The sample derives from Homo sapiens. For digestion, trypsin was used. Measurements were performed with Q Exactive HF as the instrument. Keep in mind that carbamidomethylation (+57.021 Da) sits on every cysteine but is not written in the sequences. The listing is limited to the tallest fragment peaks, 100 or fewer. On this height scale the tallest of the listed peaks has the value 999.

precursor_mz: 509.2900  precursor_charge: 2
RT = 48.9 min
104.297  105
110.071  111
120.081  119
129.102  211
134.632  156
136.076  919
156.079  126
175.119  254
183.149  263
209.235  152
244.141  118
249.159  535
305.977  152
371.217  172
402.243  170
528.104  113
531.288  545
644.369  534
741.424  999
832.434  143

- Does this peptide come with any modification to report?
  Modifications to report: none.

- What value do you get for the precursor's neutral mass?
  Subtract 1.00728 from the m/z and multiply the result by 2: 1016.565 Da.

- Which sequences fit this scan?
  YLPLENLR
Chance of being right: 0.99

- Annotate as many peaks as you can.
    741.424 y6
  136.076 immonium Y
  531.288 y4
  249.159 a2
  644.369 y5
  175.119 y1
  371.217 y6++
  402.243 y3

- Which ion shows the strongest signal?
  Peak at m/z 741.424, assigned y6: the last 6 residues (PLENLR), charge 1+.

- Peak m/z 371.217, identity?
  The ion at m/z 371.217 is y6++, corresponding to the last 6 residues (PLENLR), charge 2+.

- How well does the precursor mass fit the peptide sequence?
  Error 0.0 ppm vs. calculated m/z 509.2900.

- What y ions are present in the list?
  y1, y3, y4, y5 and y6.